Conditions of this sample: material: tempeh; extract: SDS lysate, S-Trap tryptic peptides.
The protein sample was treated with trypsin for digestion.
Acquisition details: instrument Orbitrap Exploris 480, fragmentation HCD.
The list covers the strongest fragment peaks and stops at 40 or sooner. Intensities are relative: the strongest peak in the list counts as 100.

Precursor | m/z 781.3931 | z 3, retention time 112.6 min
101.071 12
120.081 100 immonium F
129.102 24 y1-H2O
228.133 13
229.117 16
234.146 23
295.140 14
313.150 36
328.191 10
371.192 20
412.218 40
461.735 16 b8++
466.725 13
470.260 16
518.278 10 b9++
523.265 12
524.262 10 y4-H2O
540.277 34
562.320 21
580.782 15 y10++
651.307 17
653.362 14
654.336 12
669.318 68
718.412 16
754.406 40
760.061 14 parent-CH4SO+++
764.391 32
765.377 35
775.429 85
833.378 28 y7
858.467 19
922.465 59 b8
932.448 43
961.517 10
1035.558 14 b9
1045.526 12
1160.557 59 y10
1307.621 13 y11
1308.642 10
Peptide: IREHTGEVLFPVMFSGM(+15.99)TFK - 30% or IREHTGEVLFPVM(+15.99)FSGMTFK - 5%
Neutral mass: 2341.157 Da